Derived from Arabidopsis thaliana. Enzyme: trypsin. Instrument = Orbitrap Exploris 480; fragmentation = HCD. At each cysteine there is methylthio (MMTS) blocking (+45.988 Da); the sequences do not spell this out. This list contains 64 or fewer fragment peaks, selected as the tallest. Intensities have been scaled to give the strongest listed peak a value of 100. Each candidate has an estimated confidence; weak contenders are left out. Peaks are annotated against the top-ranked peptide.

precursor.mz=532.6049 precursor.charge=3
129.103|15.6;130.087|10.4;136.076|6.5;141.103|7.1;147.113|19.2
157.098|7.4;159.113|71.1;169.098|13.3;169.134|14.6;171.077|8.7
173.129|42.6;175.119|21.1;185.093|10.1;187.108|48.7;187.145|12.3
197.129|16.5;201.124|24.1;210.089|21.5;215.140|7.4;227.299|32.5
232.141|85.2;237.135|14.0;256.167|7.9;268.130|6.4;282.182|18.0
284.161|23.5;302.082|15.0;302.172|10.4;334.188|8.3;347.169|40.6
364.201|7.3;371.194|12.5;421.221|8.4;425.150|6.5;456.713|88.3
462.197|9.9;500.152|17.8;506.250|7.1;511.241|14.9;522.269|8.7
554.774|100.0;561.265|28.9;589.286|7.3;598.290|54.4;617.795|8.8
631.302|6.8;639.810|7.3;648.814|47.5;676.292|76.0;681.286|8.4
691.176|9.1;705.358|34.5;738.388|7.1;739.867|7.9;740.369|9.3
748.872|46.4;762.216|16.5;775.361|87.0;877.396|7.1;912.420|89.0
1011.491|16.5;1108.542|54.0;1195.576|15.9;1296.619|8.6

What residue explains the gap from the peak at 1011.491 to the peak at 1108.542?
Gap 97.051: proline (P), residue mass 97.053.

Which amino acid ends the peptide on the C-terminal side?
Arginine, symbol R.

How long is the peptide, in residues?
The peptide is 15 residues long.

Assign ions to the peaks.
175.119 → y1 +R
232.141 → y2 +G
347.169 → y3 +D
462.197 → y4 +D
561.265 → y5 +V
676.292 → y6 +D
775.361 → y7 +V
912.420 → y8 +H
456.713 → y8(2+)
1011.491 → y9 +V
506.250 → y9(2+)
1108.542 → y10 +P
554.774 → y10(2+)
1195.576 → y11 +S
598.290 → y11(2+)
1296.619 → y12 +T
648.814 → y12(2+)
705.358 → y13(2+) +L
748.872 → y14(2+) +S
187.108 → b2 +VS
589.286 → y11-18(2+)
639.810 → y12-18(2+)
739.867 → y14-18(2+)
169.098 → b2-18
282.182 → b3-18
159.113 → a2
157.098 → int SP-28
169.134 → int PV-28
173.129 → int SL-28
185.093 → int SP
187.145 → int LT-28
197.129 → int PV
201.124 → int SL
215.140 → int LT
237.135 → int VH
284.161 → int SPV
302.172 → int SLT
334.188 → int PVH
421.221 → int SPVH
740.369 → y14-18(2+) 13C

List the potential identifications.
VSLTSPVHVDVDDGR
Estimated confidence: 99%
Could also be: none

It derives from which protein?
DEAD-box ATP-dependent RNA helicase 51 (RH51, Q9LIH9), residues 287 to 301 (other genes whose proteins hold it: 1).